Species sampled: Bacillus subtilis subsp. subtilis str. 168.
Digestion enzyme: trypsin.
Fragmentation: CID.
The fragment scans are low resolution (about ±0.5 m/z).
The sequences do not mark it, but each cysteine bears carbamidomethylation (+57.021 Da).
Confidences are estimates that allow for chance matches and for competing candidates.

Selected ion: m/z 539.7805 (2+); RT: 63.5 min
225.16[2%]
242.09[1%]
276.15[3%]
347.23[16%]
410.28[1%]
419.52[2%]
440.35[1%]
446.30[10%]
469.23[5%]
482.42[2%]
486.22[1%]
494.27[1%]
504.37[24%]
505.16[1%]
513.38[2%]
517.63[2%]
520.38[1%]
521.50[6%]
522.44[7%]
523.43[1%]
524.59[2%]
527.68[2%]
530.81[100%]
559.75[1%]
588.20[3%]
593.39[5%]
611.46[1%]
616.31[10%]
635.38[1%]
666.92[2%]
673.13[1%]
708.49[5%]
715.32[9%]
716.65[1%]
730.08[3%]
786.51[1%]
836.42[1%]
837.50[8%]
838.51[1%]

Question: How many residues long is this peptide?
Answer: The peptide has 9 residues.

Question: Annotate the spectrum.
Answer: 276.15 is y2 +TR | 347.23 is y3 +A | 446.30 is y4 +V | 593.39 is y5 +F | 708.49 is y6 +D | 837.50 is y7 +E | 469.23 is b4-NH3 | 616.31 is b5-NH3 | 715.32 is b6-NH3 | 530.81 is p-H2O++ | 838.51 is y7 isotope

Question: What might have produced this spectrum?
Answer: QIEDFVATR
Estimated confidence: very high

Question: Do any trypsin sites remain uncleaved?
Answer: Missed cleavages: none.

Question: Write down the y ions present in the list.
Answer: y2, y3, y4, y5, y6 and y7.